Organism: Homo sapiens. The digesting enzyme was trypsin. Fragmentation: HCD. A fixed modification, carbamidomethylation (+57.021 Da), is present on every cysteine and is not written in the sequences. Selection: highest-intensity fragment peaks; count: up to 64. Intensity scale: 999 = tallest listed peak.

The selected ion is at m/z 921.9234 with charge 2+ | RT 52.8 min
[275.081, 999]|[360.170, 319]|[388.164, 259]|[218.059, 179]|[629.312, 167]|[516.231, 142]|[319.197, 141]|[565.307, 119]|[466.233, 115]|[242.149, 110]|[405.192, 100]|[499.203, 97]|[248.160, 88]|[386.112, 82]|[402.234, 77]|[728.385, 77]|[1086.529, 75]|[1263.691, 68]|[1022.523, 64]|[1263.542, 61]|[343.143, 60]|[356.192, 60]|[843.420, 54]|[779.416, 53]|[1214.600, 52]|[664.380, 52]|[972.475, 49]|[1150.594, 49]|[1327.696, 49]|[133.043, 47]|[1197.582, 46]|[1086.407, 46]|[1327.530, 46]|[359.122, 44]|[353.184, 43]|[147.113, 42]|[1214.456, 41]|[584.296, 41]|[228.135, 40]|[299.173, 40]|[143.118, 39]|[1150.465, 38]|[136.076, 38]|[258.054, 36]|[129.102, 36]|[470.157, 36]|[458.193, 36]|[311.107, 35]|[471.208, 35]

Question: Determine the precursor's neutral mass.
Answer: The neutral mass is 1841.832 Da, from (m/z − 1.00728) × 2.

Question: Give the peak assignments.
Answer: 129.102 = y1-H2O, 133.043 = a1, 136.076 = imm Y, 147.113 = y1, 218.059 = b2, 228.135 = int(GGL), 242.149 = int(LQ), 248.160 = y2, 275.081 = b3, 299.173 = int(GLQ), 311.107 = int(YM[Oxidation]), 319.197 = y3, 356.192 = int(LQN), 359.122 = int(NED), 360.170 = a4, 388.164 = b4, 402.234 = y4-CH4SO, 466.233 = y4, 629.312 = b6

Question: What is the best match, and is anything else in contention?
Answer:
1. CGGLQLQNEDVYM[Oxidation]ATK (firm, 99%)

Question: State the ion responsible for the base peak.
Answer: The ion at m/z 275.081 is b3, corresponding to the first 3 residues (CGG), charge 1+.

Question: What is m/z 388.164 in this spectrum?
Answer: The m/z 388.164 peak is b4, meaning the first 4 residues (CGGL), charge 1+.

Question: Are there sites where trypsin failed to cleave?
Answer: Zero missed sites.